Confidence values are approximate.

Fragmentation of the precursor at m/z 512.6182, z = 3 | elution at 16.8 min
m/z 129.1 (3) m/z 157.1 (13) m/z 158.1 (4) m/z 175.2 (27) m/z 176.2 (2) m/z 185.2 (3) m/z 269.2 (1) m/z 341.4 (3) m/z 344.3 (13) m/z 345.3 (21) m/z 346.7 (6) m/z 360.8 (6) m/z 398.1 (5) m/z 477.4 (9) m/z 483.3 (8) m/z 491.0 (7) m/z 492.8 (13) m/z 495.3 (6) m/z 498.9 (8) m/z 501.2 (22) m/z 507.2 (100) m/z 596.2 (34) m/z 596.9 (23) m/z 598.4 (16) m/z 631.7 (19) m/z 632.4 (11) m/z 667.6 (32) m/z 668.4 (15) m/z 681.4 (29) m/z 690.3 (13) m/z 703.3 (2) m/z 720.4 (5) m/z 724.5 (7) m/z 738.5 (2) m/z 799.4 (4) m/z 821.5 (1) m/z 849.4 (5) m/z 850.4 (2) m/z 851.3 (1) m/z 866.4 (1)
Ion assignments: a2 or y1-H2O = 157.1; y1 = 175.2; b2 = 185.2; b3 = 341.4; y6^2+ = 344.3; y3 = 345.3; b6^2+ = 360.8; b10^3+ = 398.1; y8^2+ = 477.4; b10^2+ = 596.2; y10^2+ = 598.4; b11^2+ = 631.7; y11-H2O^2+ = 667.6; b12^2+ = 681.4; b6 = 720.4; y7-NH3 = 799.4; b7 = 849.4; b7 iso1 = 850.4
Proposed sequence: ALREIHERADAVR
Certainty: secure, 99%
Also possible: none
Formula: C64H110N24O20
Monoisotopic mass: 1534.8328 Da
Precursor mass error: -0.0 ppm
Explained intensity: 49%
Backbone bonds with an ion: 8 of 12
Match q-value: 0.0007
Observed mass: 1534.833 Da
Residues the ladder does not order: A1-L2, E4-I5, R8-D10

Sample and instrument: Digestion enzyme: trypsin. The instrument was Orbitrap Fusion, and the fragmentation method was HCD. Fragment masses are of low resolution, good to about 0.5 m/z.